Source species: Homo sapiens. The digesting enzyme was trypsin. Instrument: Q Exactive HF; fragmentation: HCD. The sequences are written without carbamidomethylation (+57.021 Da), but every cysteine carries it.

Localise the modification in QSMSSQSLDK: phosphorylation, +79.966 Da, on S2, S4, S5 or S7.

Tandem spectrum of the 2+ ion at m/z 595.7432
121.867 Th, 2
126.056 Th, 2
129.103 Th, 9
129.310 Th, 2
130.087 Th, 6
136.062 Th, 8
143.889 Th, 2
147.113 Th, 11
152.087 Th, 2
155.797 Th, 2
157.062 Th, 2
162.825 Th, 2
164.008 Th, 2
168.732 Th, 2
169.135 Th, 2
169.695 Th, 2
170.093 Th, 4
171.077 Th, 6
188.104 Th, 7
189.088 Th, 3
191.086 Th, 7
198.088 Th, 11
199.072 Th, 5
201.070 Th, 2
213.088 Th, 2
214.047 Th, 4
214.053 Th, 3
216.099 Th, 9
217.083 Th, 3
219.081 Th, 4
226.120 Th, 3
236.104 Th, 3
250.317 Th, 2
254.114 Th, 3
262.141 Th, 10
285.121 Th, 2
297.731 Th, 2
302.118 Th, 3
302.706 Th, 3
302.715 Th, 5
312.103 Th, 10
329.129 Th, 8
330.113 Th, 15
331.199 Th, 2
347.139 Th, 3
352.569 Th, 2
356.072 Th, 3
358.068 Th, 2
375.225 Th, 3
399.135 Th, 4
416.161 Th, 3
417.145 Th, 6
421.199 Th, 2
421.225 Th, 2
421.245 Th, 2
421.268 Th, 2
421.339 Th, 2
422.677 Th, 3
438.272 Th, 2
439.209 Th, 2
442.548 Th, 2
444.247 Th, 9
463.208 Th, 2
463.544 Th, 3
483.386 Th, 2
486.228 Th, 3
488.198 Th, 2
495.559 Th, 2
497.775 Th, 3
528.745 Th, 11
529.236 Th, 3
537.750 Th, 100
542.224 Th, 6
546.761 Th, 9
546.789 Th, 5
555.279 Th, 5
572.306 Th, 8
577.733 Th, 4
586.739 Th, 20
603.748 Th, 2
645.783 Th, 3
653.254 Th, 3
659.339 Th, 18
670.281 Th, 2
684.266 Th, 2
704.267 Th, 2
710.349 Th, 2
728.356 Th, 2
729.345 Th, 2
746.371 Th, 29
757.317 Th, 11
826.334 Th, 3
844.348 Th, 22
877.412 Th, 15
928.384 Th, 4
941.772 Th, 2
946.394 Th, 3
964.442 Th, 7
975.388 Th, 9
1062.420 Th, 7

The modification is on S7: QSMSSQS[+79.9663]LDK. Localization to S7 is in line with y(4) at 542.224 and y(5) at 670.281; localization to S5 is not. The modification must be on S7, not on S4, to fit y(4) at 542.224, y(5) at 670.281 and y(6) at 757.317. Ion(s) b(2) at 216.099, y(6) at 757.317 and y(7) at 844.348: match for S7, no match for S2.

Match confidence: very strong, 99%
Peak annotations: 129.103: y(1)-H2O, 130.087: y(1)-NH3, 147.113: y(1), 188.104: a(2), 191.086: internal SM-CO, 198.088: b(2)-H2O, 199.072: b(2)-NH3, 201.070: internal SM-H2O, 216.099: b(2), 219.081: internal SM, 262.141: y(2), 329.129: b(3)-H2O, 330.113: b(3)-NH3, 347.139: b(3), 375.225: y(3), 416.161: b(4)-H2O, 417.145: b(4)-NH3, 422.677: y(7)(2+), 439.209: y(8)-H3PO4(2+), 444.247: y(4)-H3PO4, 488.198: y(8)(2+), 542.224: y(4), 572.306: y(5)-H3PO4, 586.739: precursor-H2O(2+), 653.254: y(5)-NH3, 659.339: y(6)-H3PO4, 670.281: y(5), 746.371: y(7)-H3PO4, 757.317: y(6), 826.334: y(7)-H2O, 844.348: y(7), 877.412: y(8)-H3PO4, 946.394: b(9)-H3PO4, 964.442: y(9)-H3PO4, 975.388: y(8), 1062.420: y(9)